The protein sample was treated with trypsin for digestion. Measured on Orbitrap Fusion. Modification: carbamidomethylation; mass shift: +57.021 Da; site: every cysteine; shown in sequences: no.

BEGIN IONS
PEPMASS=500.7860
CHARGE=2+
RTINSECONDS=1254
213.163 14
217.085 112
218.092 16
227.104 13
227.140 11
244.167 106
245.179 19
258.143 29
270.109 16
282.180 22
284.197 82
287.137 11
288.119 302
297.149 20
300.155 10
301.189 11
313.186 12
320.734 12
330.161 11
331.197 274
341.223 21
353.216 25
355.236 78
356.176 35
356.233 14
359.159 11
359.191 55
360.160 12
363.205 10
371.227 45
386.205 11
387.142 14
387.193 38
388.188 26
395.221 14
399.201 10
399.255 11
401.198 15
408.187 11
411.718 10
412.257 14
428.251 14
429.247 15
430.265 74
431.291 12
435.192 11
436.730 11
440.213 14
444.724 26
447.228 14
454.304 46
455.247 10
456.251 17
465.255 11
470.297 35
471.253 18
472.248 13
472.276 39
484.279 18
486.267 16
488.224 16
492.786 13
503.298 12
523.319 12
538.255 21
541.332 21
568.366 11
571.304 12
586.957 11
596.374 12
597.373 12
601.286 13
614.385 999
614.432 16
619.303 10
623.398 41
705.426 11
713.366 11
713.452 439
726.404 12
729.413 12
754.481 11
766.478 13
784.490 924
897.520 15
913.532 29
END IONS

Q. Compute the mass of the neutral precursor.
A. Evaluating 2 × (m/z − 1.00728) gives 999.557 Da.

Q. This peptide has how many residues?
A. Residue count: 10.

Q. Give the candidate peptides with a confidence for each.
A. SEAVLAVSPK
Reliability: 0.99

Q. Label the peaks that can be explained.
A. 614.385 -> y6, 784.490 -> y8, 713.452 -> y7, 288.119 -> b3, 331.197 -> y3, 244.167 -> y2, 284.197 -> internal AVL, 355.236 -> internal AVLA, 430.265 -> y4, 371.227 -> internal LAVS, 258.143 -> internal AVS, 913.532 -> y9, 484.279 -> y5-NH3, 270.109 -> b3-H2O, 412.257 -> y4-H2O, 766.478 -> y8-H2O, 571.304 -> b6, 596.374 -> y6-H2O, 313.186 -> y3-H2O, 227.140 -> y2-NH3, 300.155 -> internal EAV

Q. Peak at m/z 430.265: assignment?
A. The peak at m/z 430.265 is the ion y4, which here means the last 4 residues (VSPK), charge 1+.